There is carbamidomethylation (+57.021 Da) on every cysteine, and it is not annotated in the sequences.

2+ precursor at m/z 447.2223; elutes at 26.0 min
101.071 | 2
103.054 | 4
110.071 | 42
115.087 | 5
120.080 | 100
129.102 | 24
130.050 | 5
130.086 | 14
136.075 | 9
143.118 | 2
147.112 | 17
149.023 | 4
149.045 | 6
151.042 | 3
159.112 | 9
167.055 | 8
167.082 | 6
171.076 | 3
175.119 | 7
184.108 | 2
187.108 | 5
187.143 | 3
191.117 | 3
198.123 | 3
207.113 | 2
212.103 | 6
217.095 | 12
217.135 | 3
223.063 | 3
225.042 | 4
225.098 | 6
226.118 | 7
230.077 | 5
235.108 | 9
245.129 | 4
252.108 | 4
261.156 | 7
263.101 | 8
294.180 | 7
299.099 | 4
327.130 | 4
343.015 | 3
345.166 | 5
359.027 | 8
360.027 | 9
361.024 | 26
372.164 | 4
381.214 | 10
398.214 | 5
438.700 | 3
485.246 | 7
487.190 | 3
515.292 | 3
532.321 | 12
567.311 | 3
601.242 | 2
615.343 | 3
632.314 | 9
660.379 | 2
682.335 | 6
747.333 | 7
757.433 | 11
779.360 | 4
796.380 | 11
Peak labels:
y1 147.112
y2 294.180
y3 381.214
y5 567.311
y6 682.335
y7 796.380
b2 212.103
b3 327.130
b7 747.333
y1-H2O 129.102
y1-NH3 130.086
y7-NH3 779.360
a2 184.108
immonium F 120.080
Matches:
- PNDSVSFK [firm]
Mods: none | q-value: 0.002 | Residues whose order the peaks leave open: S4-V5

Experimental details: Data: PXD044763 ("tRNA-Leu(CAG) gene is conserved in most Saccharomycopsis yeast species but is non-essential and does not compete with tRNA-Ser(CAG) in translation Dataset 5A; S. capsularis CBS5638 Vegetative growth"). This one is from Saccharomycopsis capsularis. Recorded for this sample: strain: CBS5638; material: cells; time: 3 days (vegetative growth); medium: YPD agar. Digestion was done with trypsin. Measured on Q Exactive (HCD).